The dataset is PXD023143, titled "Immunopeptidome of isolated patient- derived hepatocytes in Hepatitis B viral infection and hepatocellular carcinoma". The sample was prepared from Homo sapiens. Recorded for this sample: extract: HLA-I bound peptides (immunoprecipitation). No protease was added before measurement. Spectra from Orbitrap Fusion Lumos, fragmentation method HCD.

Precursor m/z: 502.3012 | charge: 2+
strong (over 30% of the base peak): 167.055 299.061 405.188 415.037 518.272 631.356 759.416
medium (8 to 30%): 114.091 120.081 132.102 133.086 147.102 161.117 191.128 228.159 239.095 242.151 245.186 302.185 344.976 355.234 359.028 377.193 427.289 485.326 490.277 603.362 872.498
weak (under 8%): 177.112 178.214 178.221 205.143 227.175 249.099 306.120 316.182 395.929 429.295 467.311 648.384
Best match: (-17.03)-QHGVIIQLL (0.99)
Elemental formula: C47H78N12O12; Calculated mass: 1002.5862 Da; Precursor mass error: +1.6 ppm; Matched intensity: 53%; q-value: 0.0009; From protein: Rabankyrin-5 (ANKFY1, Q9P2R3); Measured neutral mass: 1002.588 Da; Residues the ladder does not order: Q1-H2
Assignments:
  114.09 y1-H2O
  132.10 y1
  227.18 y2-H2O
  242.15 int. IQ
  245.19 y2
  249.10 b2
  306.12 b3
  316.18 b6 2+
  355.23 y3-H2O
  377.19 a4
  405.19 b4
  490.28 a5
  518.27 b5
  603.36 a6
  631.36 b6
  759.42 b7
  872.50 b8